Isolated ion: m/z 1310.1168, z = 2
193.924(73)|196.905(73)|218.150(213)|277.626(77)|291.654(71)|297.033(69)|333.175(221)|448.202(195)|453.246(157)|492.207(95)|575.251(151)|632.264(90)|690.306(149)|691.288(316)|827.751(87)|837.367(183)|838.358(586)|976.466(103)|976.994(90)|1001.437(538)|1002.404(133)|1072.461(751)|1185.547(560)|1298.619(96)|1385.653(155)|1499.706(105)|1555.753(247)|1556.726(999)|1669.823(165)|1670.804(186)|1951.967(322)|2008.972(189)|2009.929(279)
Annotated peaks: 218.150 y2 | 333.175 y3 | 448.202 y4 | 691.288 y6 | 838.358 y7 | 1001.437 y8 | 1072.461 y9 | 1185.547 y10 | 1298.619 y11 | 1385.653 y12 | 1499.706 y13 | 1556.726 y14 | 1669.823 y15 | 1951.967 y18 | 976.466 y18++ | 2008.972 y19 | 492.207 b5-H2O | 453.246 internal PANLG
Plausible peptides:
  TSSYATGPANLGNSLIAYFNEN(deam)DAK, very strong
Molecular formula: C114H171N29O42
Calculated monoisotopic mass: 2618.2136 Da
Mass error: +2.1 ppm
Bonds covered: 15 of 24
Protein match: Dipeptidyl-peptidase (Fjoh_0416, A5FMW8)
Location: 397-421
Precursor neutral mass: 2618.219 Da

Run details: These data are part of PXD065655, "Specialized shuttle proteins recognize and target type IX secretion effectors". The sample was prepared from Flavobacterium johnsoniae. The sample: strain: CJ1827 (streptomycin-resistant derivative of ATCC 17061); material: cell lysate; medium: Casitone Yeast Extract (CYE); extract: anti-GFP co-immunoprecipitation after DSSO cross-linking. Cleavage enzyme: trypsin. Acquired on Q Exactive Plus. Fragment m/z values are singly charged equivalents where a charge could be assigned, and as recorded otherwise.